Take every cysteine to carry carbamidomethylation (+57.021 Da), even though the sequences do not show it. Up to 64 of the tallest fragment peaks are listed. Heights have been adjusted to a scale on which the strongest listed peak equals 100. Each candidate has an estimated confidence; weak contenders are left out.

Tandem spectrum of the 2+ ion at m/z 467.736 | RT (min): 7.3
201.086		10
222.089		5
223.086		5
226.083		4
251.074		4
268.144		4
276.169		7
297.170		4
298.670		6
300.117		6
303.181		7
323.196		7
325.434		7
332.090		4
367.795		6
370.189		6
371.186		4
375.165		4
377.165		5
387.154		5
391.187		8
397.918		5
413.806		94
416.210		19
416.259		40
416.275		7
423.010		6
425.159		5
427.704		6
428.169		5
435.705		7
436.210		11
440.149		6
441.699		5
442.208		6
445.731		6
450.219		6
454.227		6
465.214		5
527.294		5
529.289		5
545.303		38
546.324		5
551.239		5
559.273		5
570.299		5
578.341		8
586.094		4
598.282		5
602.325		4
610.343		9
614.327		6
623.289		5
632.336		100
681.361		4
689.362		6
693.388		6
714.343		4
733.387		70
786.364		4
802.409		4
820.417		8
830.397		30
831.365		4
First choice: NSTSELQR, 99%
Modified residues: none
Elemental formula: C36H63N13O16
Intensity explained: 39%
Bond coverage: 6 of 7
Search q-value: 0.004
Source protein: 2-isopropylmalate synthase (leuA, Q57BV2)
Location: 148-155
Protein's organism: Brucella abortus
Annotation:
* 303.181 = y2
* 416.259 = y3
* 527.294 = y4-H2O
* 545.303 = y4
* 614.327 = y5-H2O
* 632.336 = y5
* 733.387 = y6
* 802.409 = y7-H2O
* 820.417 = y7

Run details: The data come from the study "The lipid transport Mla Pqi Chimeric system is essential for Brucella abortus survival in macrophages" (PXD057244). The material is from Brucella abortus. Experimental condition: material: cell lysate; extract: Strep-tag affinity pull-down of MpcA (MagStrep XT beads). Digestion was done with trypsin. Spectra were acquired on timsTOF Pro.